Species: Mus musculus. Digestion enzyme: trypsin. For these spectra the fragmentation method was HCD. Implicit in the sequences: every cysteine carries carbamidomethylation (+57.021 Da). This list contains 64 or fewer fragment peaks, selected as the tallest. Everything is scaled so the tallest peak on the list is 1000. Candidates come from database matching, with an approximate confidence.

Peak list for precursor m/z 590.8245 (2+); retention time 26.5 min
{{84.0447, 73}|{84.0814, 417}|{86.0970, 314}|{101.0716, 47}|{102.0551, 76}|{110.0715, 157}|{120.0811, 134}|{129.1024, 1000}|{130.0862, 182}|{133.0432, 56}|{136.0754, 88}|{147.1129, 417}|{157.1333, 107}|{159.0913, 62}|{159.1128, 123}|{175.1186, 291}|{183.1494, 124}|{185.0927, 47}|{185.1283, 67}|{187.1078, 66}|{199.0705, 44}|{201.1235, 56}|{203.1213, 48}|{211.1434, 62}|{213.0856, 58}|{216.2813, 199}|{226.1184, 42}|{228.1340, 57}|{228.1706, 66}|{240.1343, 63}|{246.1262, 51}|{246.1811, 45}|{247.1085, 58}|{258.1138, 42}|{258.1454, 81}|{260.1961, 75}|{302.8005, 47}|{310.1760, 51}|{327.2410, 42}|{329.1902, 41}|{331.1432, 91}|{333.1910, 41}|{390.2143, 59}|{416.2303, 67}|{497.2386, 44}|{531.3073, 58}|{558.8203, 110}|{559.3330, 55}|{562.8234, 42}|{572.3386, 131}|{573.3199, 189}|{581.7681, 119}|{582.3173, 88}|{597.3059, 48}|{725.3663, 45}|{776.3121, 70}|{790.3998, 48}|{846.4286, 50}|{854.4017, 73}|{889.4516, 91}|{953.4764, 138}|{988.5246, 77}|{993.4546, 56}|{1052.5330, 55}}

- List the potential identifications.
  1. KVVEQGM[+15.9949]FVK | very high, 99%

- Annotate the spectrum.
  84.0447  immonium E-H2O
84.0814  immonium K-NH3
101.0716  immonium Q
102.0551  immonium E
120.0811  immonium F
129.1024  y1-H2O
130.0862  y1-NH3
147.1129  y1
211.1434  b2-NH3
228.1706  b2
246.1811  y2
327.2410  b3
558.8203  precursor-CH4SO 2+
597.3059  y5
725.3663  y6
854.4017  y7
953.4764  y8